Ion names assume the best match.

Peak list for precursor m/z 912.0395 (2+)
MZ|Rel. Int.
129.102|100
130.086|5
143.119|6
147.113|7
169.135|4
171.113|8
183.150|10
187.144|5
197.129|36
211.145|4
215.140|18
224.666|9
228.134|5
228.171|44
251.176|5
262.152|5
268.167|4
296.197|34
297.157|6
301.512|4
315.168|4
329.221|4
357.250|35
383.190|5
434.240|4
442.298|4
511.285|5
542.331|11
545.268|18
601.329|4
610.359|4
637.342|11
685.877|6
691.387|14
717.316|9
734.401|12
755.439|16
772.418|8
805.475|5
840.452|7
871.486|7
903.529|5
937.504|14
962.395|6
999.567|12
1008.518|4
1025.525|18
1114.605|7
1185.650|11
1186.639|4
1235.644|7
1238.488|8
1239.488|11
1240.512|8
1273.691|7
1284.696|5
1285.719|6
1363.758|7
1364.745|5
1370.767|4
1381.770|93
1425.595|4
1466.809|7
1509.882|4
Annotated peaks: y1-H2O 129.102, y1-NH3 130.086, internal-VA-CO 143.119, y1 147.113, internal-VA 171.113, internal-PL-CO 183.150, a2 187.144, b2-H2O 197.129, internal-PL 211.145, b2 215.140, internal-VK 228.171, internal-PVA 268.167, b3-H2O 296.197, internal-ADK 315.168, internal-TVK 329.221, y3 357.250, internal-PVAD 383.190, b4 442.298, internal-PVADK 511.285, y5 542.331, internal-PVADKV 610.359, y13++ 691.387, y14++ 755.439, y7 772.418, y8 871.486, p-NH3++ 903.529, y9 999.567, y10 1114.605, y11 1185.650, y12 1284.696, y13-H2O 1363.758, y13-NH3 1364.745, y13 1381.770, b14 1466.809, y14 1509.882
Assignment: ITVKPVADKVTEGQPLK
Conf.: 99%
Alternatives: none close
Mods: none
Chemical formula: C82H143N21O25
Matched intensity: 72%
Bonds covered: 12 of 16
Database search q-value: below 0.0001
Residues the ladder does not order: I1-T2, T11-E12, G13-Q14, P15-L16

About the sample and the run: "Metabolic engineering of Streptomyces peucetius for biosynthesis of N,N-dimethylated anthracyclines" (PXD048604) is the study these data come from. Organism(s): Streptomyces peucetius subsp. caesius. Proteins were subjected to digestion with trypsin. Fragmentation by HCD; spectra measured on Q Exactive HF.